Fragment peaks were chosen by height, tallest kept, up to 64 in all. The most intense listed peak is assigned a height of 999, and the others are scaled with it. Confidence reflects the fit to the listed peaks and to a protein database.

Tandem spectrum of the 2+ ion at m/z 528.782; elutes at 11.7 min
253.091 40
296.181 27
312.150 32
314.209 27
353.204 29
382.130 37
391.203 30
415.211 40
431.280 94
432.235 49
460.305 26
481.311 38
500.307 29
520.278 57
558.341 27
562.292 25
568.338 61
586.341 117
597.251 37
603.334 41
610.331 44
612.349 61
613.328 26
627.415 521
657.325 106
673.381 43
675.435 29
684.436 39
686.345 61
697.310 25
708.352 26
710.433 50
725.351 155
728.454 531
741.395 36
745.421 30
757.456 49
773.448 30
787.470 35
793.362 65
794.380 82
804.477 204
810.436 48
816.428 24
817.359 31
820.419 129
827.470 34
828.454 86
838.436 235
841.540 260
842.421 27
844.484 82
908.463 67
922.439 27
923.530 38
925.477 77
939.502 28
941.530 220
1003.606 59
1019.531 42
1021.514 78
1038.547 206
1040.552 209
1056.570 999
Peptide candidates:
- DHEKSKLSL [0.99]
Modifications: none | Formula: C45H77N13O16 | Share of listed intensity explained: 39% | Backbone bonds with an ion: 7 of 8 | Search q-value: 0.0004 | Protein: U3 small nucleolar ribonucleoprotein protein MPP10 (MPHOSPH10, O00566) | Residues: 461-469 | Species: Homo sapiens | Neutral mass: 1055.549 Da | Residues the ladder does not order: K4-S5
Matched peaks:
1056.570 → prec
838.436 → b7
941.530 → y8
804.477 → y7
725.351 → b6
820.419 → b7-H2O
925.477 → b8
520.278 → prec-NH3^2+
810.436 → a7
253.091 → b2
923.530 → y8-H2O
597.251 → b5
382.130 → b3
675.435 → y6
314.209 → y3-H2O
460.305 → y4

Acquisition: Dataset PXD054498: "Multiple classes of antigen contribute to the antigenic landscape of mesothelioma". The specimen is from Homo sapiens. Recorded for this sample: material: pleural effusion cells; clinical group: epithelioid malignant pleural mesothelioma; extract: HLA class I peptides (W6/32 immunoprecipitation). Sample preparation did not include digestion with a protease. Measured on Bruker Daltonics timsTOF series.